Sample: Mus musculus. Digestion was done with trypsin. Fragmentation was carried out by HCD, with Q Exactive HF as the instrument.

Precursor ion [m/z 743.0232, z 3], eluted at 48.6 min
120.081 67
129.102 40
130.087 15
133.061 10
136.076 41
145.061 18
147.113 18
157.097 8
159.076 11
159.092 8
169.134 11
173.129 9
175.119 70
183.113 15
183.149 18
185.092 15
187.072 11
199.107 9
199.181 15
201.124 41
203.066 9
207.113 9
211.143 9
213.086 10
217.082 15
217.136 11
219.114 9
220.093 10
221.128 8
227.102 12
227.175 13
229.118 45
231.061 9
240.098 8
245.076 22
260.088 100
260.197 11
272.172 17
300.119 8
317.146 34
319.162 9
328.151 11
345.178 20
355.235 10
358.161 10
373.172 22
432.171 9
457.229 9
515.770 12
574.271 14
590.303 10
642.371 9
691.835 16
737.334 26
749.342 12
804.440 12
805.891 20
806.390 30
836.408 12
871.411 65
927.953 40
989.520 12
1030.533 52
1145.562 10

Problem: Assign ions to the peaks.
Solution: 175.119 -> y1; 574.271 -> y4; 737.334 -> y5; 836.408 -> y6; 691.835 -> y10++; 749.342 -> y11++; 805.891 -> y12++; 871.411 -> y13++; 927.953 -> y14++; 145.061 -> b2; 260.088 -> b3; 373.172 -> b4; 345.178 -> a4; 199.181 -> LL-CO internal; 201.124 -> DL-CO internal; 227.175 -> LL internal; 229.118 -> DL internal; 120.081 -> Imm-F; 136.076 -> Imm-Y; 806.390 -> y12++ isotope

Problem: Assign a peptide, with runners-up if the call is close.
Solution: SGDLLMIDRENFVYFHDR - very strong

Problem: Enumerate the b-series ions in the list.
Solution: b2, b3 and b4.

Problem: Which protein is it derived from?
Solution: Long-chain fatty acid transport protein 2 (Slc27a2, O35488), residues 463 to 480.